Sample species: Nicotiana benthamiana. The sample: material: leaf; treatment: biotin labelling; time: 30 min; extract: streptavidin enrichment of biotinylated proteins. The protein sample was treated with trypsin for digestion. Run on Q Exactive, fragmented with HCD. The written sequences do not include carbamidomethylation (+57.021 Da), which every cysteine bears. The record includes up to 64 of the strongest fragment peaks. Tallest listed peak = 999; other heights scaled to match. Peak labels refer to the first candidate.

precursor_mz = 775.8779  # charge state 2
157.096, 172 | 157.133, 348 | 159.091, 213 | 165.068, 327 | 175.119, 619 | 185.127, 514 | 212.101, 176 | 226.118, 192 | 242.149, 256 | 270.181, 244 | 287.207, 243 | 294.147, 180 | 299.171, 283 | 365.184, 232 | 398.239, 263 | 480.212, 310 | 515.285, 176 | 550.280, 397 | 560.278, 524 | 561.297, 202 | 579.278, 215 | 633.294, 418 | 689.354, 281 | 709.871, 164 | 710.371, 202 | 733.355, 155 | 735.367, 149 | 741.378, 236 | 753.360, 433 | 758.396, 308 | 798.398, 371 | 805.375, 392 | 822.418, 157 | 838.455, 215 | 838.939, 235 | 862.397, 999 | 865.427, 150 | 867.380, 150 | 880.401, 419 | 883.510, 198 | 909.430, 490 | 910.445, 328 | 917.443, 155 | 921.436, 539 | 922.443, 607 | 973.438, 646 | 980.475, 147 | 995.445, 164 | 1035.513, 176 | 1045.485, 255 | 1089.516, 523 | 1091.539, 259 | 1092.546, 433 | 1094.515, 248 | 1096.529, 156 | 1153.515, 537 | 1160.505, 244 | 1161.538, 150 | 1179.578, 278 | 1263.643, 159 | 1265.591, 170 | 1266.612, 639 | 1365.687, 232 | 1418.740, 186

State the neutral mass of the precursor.
1549.741 Da = 2 × (m/z − 1.00728).

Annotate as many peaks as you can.
y2 294.15, y3 365.18, y4 480.21, y5 579.28, y7 805.38, y8 862.40, y10 1153.52, b2 157.10, b3 270.18, b4 398.24, b5 561.30, b6 689.35, y7-CH4SO 741.38, y8-CH4SO 798.40, y9-NH3 973.44, y10-CH4SO 1089.52, int. GLQ 299.17

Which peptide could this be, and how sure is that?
{"VGLQYQGPEVDAM[Oxidation]K": "99%"}

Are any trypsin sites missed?
None.

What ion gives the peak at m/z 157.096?
The ion observed at m/z 157.096 is b2. It represents the first 2 residues (VG), charge 1+.